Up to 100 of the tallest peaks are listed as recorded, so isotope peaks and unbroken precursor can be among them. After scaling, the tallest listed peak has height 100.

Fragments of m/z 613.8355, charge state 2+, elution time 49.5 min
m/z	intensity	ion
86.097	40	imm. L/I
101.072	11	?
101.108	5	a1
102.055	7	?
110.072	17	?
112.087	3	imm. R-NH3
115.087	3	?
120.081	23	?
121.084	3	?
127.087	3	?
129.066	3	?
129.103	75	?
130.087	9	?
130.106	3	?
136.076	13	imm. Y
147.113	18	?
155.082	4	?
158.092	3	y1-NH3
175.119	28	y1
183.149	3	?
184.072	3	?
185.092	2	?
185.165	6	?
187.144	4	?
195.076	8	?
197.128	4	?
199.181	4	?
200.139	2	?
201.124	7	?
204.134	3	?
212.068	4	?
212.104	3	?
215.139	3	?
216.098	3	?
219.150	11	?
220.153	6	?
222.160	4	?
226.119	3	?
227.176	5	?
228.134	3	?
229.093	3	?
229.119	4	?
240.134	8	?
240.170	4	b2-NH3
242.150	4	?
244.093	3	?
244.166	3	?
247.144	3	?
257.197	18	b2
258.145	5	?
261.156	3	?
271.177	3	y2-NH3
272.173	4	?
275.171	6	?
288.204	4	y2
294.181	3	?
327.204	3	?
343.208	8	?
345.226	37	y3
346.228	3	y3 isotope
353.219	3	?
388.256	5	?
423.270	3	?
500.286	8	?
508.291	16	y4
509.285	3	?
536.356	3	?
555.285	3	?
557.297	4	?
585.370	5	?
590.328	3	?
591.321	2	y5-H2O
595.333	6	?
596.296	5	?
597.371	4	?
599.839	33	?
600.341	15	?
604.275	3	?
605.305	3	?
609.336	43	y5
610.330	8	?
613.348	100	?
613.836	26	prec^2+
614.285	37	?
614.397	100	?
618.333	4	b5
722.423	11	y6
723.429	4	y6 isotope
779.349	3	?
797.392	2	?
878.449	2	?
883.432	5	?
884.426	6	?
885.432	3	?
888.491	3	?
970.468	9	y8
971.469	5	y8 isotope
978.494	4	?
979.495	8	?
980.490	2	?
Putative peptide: KKPC[+47.9847]ITYGLR
Confidence: highly likely, 90%
Modifications: trioxidation on C4
Formula: C53H91N15O16S
Theoretical neutral mass: 1225.6489 Da
Share of listed intensity explained: 28%
Cleavages seen: 7 of 9
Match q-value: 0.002
From protein: Cytosolic non-specific dipeptidase (CNDP2, Q96KP4)
Precursor neutral mass: 1225.656 Da

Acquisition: The sample analysed here came from Homo sapiens. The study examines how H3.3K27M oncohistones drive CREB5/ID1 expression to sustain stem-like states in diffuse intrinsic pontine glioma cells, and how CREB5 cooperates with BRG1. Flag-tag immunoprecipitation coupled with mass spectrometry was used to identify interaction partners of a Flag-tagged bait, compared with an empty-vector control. The sample: material: anti-Flag immunoprecipitate from whole-cell lysate; extract: Flag affinity pull-down, SDS-PAGE gel bands. Proteins were proteolysed with trypsin. Run on Q Exactive HF, fragmented with HCD.